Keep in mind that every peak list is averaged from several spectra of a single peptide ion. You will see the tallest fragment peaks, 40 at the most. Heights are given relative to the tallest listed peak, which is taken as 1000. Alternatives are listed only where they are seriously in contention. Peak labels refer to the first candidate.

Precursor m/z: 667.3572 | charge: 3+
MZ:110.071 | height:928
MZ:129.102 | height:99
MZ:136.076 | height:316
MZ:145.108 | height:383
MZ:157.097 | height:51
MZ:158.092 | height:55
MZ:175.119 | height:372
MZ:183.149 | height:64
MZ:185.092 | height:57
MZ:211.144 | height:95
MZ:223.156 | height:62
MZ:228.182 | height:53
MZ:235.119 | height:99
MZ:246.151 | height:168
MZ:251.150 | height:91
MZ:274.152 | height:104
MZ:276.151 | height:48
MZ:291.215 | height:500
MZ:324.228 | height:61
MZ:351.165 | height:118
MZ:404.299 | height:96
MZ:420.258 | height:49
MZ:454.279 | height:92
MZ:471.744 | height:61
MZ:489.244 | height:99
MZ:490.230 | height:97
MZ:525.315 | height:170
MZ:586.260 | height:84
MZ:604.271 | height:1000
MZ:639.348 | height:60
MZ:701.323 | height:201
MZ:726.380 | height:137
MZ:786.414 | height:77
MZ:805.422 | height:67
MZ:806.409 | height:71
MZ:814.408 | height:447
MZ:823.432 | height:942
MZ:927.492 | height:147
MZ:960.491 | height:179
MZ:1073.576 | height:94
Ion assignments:
175.119 y1 +R
639.348 y5
726.380 y6 +S
823.432 y7 +P
960.491 y8 +H
1073.576 y9 +L
274.152 b1 +(itraq4)-E
489.244 b3 +TN
604.271 b4 +D
701.323 b5 +P
814.408 b6 +L
927.492 b7 +I
158.092 y1-NH3
805.422 y7-H2O
806.409 y7-NH3
471.744 y8-H2O(2+)
586.260 b4-H2O
786.414 a6
157.097 PS-CO internal
183.149 PL-CO internal
185.092 PS internal
211.144 PL internal
223.156 LH-CO internal
235.119 HP internal
251.150 LH internal
324.228 PLI internal
110.071 imm(H)
136.076 imm(Y)
145.108 whole tag
Call: (itraq4)-ETNDPLILHPSTSYIR - very high, 99%
Mods: an iTRAQ 4-plex tag on the N-terminus
Calculated monoisotopic mass: 1999.0496 Da
Share of listed intensity explained: 81%
Residues whose order the peaks leave open: T2-N3, T12-I15

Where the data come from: Organism: Plasmodium falciparum. The experiment used HCD for fragmentation.